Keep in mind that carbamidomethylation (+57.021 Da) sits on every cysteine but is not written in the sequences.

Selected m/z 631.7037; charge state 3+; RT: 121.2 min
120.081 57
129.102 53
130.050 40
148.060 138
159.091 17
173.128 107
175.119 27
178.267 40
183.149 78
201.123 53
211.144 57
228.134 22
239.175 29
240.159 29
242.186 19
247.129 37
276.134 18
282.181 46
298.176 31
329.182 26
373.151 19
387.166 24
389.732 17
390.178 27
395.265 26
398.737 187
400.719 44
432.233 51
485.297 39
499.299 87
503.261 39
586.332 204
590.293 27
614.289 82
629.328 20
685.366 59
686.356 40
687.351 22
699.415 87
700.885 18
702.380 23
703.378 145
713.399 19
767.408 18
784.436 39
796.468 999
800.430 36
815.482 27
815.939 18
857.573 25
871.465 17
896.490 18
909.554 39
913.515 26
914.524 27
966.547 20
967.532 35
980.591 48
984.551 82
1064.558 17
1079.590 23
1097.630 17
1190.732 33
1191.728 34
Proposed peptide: SIQFNLPIAIPLSPQVR (0.99)
PTMs: none | Formula: C88H145N23O23 | Monoisotopic mass: 1892.0884 Da | Source protein: SAGA complex/NuA4 acetyltransferase complex subunit TRA1 (TRA1, P38811) | Location: 3440-3456
Marked peaks:
y1: 175.119
y4: 499.299
y5: 586.332
y6: 699.415
y7: 796.468
y7(2+): 398.737
y8: 909.554
y9: 980.591
y11: 1190.732
b2: 201.123
b3: 329.182
b5: 590.293
b6: 703.378
b7: 800.430
b8: 913.515
b9: 984.551
b10: 1097.630
y7-H2O(2+): 389.732
b6-H2O: 685.366
b6-NH3: 686.356
b8-NH3: 896.490
b9-H2O: 966.547
b9-NH3: 967.532
a2: 173.128
internal LP-CO: 183.149
internal LP: 211.144
internal NL: 228.134
internal QF: 276.134
internal PIA: 282.181
internal PLS: 298.176
internal QFN: 390.178
internal LPIA: 395.265
internal IQFN: 503.261
immonium F: 120.081
b8+i: 914.524
y11+i: 1191.728

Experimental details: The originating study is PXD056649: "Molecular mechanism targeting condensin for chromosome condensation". The material is from Saccharomyces cerevisiae. Purified proteins crosslinked with BS3 (or EDC/NHS), resolved by SDS-PAGE, bands reduced, alkylated, digested with GluC plus trypsin or trypsin only; EASY-Spray 50 cm C18 nanoLC, Orbitrap Fusion Lumos, high/high MS and MS2 in Orbitrap. Experimental condition: material: recombinant full-length Sgo1 with condensin holo-complex; treatment: BS3 crosslinking; extract: gel band, GluC then trypsin digest. The proteins were cleaved with trypsin. For these measurements the instrument was Orbitrap Fusion Lumos.